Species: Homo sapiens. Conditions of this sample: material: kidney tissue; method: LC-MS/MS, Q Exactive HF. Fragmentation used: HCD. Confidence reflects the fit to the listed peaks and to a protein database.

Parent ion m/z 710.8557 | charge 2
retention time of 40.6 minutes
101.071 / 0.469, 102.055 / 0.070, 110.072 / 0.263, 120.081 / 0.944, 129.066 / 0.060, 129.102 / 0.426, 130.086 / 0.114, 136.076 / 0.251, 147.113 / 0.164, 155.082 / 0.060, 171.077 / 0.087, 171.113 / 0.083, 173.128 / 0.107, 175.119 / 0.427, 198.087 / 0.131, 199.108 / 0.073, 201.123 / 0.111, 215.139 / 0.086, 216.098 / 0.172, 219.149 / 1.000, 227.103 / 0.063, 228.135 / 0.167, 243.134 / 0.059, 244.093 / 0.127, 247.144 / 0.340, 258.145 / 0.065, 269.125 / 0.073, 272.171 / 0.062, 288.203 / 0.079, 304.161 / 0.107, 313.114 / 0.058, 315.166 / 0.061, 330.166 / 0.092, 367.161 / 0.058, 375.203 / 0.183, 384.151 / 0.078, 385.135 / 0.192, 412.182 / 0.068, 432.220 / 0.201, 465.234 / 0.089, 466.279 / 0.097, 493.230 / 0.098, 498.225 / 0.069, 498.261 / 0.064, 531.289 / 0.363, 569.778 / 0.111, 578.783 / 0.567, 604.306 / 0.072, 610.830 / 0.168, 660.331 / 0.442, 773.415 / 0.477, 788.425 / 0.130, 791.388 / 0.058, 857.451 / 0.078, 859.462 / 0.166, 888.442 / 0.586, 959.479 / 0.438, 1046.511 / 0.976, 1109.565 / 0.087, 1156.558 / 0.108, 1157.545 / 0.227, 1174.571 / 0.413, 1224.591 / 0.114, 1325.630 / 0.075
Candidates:
* FVQSADLEVQER | 0.99
Modifications: none; Calculated mass: 1419.6994 Da; Share of listed intensity explained: 68%; Protein: AP-3 complex subunit delta-1 (AP3D1, O14617); Protein's organism: Homo sapiens
What each peak is:
y1 +R: 175.119
y2 +E: 304.161
y3 +Q: 432.220
y4 +V: 531.289
y5 +E: 660.331
y6 +L: 773.415
y7 +D: 888.442
y8 +A: 959.479
y9 +S: 1046.511
y10 +Q: 1174.571
b2 +FV: 247.144
b3 +Q: 375.203
y10-H2O: 1156.558
y10-NH3: 1157.545
y10-H2O²⁺: 578.783
a2: 219.149
int(QS-H2O): 198.087
int(LE-CO): 215.139
int(QS): 216.098
int(VQ): 228.135
int(LE): 243.134
int(VQS): 315.166
immonium Q: 101.071
immonium E: 102.055
immonium F: 120.081